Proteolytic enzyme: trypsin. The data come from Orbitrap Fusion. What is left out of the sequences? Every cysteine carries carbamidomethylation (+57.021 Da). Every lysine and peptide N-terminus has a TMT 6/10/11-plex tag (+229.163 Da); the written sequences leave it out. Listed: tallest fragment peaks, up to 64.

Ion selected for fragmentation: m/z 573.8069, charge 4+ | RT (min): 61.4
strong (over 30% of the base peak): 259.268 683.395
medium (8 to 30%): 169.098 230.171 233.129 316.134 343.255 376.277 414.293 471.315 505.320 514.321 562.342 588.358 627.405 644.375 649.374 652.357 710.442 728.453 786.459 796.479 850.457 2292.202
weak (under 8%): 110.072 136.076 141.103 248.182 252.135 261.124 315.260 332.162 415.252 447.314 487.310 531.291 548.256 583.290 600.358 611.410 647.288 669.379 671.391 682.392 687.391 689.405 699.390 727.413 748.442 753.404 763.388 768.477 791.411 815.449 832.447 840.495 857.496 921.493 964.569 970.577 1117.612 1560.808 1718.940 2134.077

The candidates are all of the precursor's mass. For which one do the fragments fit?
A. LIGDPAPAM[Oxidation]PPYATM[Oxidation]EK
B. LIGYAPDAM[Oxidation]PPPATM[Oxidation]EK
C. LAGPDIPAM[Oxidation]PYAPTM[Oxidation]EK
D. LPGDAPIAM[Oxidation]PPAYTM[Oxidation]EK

LAGPDIPAM[Oxidation]PYAPTM[Oxidation]EK, candidate C. Matched b and y ion counts: 7 for A, 6 for B, 12 for C and 7 for D.

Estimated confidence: 0.99
Assigned peaks:
376.277  y1
505.320  y2
652.357  y3
753.404  y4
850.457  y5
921.493  y6
343.255  b1
414.293  b2
471.315  b3
683.395  b5
796.479  b6
964.569  b8
487.310  y2-H2O
588.358  y3-CH4SO
689.405  y4-CH4SO
786.459  y5-CH4SO
832.447  y5-H2O
857.496  y6-CH4SO
1117.612  y8-CH4SO
315.260  a1
2292.202  parent
141.103  PA-CO internal
169.098  PA internal
233.129  PY-CO internal
261.124  PY internal
316.134  PAM[Oxidation] internal
332.162  PYA internal
647.288  PAM[Oxidation]PYA internal
136.076  immonium Y
230.171  tag ion
Probably co-isolated: NAVITLEVSGEK (3+), giving b2 415.252, b3 514.321, y3 562.342, b4 627.405, y4 649.374, b5 728.453, y5 748.442, b7 970.577